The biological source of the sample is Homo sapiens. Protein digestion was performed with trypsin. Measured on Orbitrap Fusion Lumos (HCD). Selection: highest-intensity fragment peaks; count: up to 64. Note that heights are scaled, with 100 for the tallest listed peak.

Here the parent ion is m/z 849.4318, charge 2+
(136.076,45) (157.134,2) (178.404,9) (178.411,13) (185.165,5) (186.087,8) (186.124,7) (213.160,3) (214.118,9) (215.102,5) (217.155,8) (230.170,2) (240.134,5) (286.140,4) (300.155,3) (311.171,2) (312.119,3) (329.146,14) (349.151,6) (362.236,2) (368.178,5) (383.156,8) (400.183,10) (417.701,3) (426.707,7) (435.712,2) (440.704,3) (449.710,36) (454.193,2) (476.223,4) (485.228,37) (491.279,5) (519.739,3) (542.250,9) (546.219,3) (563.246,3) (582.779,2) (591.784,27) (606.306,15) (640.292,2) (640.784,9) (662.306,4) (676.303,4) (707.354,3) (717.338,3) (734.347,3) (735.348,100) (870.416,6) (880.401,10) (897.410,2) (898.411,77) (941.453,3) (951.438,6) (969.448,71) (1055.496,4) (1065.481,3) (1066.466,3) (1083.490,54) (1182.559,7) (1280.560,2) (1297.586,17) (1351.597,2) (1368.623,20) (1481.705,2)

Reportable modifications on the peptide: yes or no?
Yes, the peptide has a TMTpro tag on the N-terminus.

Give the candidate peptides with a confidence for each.
[TMTpro]-GEDEYANVDAIVV
Match probability: 0.99
Alternative assignments: none found

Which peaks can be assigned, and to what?
136.076 is Imm-Y | 185.165 is internal IV-CO | 186.087 is internal AN | 186.124 is internal NV-CO | 213.160 is internal IV | 214.118 is internal NV | 215.102 is internal VD | 217.155 is y(2) | 286.140 is internal VDA | 300.155 is internal DAI | 329.146 is internal NVD | 349.151 is internal YAN | 362.236 is b(1) | 400.183 is internal ANVD | 491.279 is b(2) | 606.306 is b(3) | 707.354 is a(4) | 717.338 is b(4)-H2O | 735.348 is b(4) | 870.416 is a(5) | 880.401 is b(5)-H2O | 898.411 is b(5) | 941.453 is a(6) | 951.438 is b(6)-H2O | 969.448 is b(6) | 1055.496 is a(7) | 1065.481 is b(7)-H2O | 1066.466 is b(7)-NH3 | 1083.490 is b(7) | 1182.559 is b(8) | 1280.560 is b(9)-NH3 | 1297.586 is b(9) | 1351.597 is b(10)-NH3 | 1368.623 is b(10) | 1481.705 is b(11)

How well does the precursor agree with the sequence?
Taking 849.4313 as the calculated m/z, the error equals +0.6 ppm.